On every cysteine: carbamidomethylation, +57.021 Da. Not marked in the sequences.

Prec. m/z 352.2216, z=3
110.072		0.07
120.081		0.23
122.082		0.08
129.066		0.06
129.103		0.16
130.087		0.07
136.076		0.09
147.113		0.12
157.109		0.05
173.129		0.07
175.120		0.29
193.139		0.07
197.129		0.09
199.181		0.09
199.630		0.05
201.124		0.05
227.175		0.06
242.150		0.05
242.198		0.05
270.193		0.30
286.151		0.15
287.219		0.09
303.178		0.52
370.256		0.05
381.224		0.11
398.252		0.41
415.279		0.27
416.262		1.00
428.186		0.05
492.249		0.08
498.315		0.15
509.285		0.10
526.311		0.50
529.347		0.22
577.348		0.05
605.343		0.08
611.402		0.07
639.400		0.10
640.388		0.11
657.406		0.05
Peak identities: 157.109 [y(1)-H2O], 175.120 [y(1)], 199.181 [internal LL-CO], 199.630 [b(3)^2+], 227.175 [internal LL], 242.150 [internal LQ], 242.198 [a(2)], 270.193 [b(2)], 286.151 [y(2)-NH3], 303.178 [y(2)], 370.256 [a(3)], 381.224 [b(3)-NH3], 398.252 [b(3)], 416.262 [y(3)], 498.315 [a(4)], 509.285 [b(4)-NH3], 526.311 [b(4)], 529.347 [y(4)], 611.402 [a(5)], 639.400 [b(5)], 657.406 [y(5)]
Sequence: RLQQLLQR, probability 99%
Modifications: none
Calculated mass: 1053.6407 Da
Precursor mass error: +2.1 ppm
Explained intensity: 70%
Cleavages seen: 6 of 7
Neutral mass: 1053.643 Da

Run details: In terms of species, the sample is from Homo sapiens. Proteins were subjected to digestion with trypsin. The peptide ions were fragmented by HCD.